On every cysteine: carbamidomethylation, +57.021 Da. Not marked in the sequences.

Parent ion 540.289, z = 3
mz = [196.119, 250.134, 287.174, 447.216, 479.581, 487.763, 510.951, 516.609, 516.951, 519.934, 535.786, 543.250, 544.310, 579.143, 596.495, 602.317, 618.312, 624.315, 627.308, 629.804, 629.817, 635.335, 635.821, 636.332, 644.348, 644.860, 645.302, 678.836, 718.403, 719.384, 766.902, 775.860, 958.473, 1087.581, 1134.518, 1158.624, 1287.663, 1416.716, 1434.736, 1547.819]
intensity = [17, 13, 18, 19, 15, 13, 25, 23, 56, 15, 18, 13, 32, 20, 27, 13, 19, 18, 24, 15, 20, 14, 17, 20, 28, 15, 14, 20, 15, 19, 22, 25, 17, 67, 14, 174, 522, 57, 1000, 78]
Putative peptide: ALFEALEREQEKR
ID confidence: 99%
Other contenders: none
PTMs: none
Elemental formula: C70H115N21O23
Intensity explained: 79%
Cleavages seen: 6 of 12
Source protein: 4-hydroxyphenylpyruvate dioxygenase (hppD, A0A3M7THX7)
Precursor neutral mass: 1617.845 Da
Interpreted peaks: 487.763 y7++ | 516.609 y12+++ | 535.786 y8-NH3++ | 543.250 int. EREQ | 635.335 y10-H2O++ | 635.821 y10-NH3++ | 644.348 y10++ | 1087.581 y8+ | 1158.624 y9+ | 1287.663 y10+ | 1416.716 y11-H2O+ | 1434.736 y11+ | 1547.819 y12+

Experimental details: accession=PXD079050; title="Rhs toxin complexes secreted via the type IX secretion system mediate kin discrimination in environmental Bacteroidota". The sample originates from Chryseobacterium nematophagum. The peptides come from proteins digested with trypsin. Instrument for these spectra: timsTOF HT.